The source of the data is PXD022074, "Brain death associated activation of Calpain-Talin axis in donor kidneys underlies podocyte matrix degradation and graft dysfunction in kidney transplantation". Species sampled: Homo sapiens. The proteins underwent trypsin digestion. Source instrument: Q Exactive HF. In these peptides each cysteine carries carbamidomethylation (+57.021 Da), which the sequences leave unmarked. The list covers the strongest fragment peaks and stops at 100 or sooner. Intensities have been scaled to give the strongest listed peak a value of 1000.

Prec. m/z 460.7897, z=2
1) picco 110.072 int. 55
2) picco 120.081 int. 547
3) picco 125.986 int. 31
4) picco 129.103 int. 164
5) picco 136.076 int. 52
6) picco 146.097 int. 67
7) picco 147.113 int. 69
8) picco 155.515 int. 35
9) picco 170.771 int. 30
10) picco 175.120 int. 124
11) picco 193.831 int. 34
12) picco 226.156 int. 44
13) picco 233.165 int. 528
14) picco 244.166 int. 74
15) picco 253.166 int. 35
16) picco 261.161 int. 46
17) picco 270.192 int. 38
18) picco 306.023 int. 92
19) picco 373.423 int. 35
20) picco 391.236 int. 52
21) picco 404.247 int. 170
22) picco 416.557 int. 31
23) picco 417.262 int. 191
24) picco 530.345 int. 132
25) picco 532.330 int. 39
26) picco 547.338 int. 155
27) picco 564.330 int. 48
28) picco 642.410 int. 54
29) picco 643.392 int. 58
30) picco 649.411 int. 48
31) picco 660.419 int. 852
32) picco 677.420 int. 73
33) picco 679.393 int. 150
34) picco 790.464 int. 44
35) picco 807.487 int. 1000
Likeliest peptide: IFIRFPK
Confidence: secure, 99%
Chemical formula: C47H73N11O8; Precursor mass error: +0.5 ppm; Bonds covered: 6 of 6; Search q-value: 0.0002; Organism: Homo sapiens; Order taken from the database: none
What each peak is: 120.081 (F immonium); 129.103 (y1-H2O); 147.113 (y1); 226.156 (y2-H2O); 233.165 (a2); 244.166 (y2); 261.161 (b2); 270.192 (internal IR); 391.236 (y3); 404.247 (y6++); 417.262 (internal FIR); 530.345 (b4); 547.338 (y4); 564.330 (internal FIRF); 643.392 (y5-NH3); 660.419 (y5); 677.420 (b5); 790.464 (y6-NH3); 807.487 (y6)